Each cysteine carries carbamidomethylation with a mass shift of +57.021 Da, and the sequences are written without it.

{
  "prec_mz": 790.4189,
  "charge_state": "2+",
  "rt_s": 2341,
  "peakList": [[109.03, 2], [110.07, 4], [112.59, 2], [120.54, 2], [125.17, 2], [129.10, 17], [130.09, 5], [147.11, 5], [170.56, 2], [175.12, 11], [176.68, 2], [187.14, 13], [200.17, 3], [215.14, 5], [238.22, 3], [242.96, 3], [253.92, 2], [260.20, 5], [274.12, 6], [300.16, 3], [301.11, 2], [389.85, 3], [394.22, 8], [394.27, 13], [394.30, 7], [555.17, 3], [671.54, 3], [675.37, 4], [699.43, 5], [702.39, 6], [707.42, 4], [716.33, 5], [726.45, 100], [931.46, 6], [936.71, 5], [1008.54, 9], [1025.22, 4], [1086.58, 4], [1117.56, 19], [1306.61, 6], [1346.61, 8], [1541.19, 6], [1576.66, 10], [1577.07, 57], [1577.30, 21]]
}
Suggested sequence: TLGGDKGYITAQDIK (90%)
Elemental formula: C69H114N18O24
Calculated monoisotopic mass: 1578.8253 Da
Cleavages seen: 5 of 14
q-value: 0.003
Species: Schistosoma mansoni
Order not shown by the fragments: T1-L2, G3-K6, G7-I9, T10-D13
Peak labels:
y1-H2O 129.10
y1-NH3 130.09
y1 147.11
a2 187.14
b2 215.14
y2 260.20
y6 675.37
y9 1008.54

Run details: Taxonomy: Schistosoma mansoni. The sample: material: esophageal fragment of adult worm; time: adult, 45 days after mouse infection. Digestion of the proteins employed trypsin. Run on Q Exactive HF.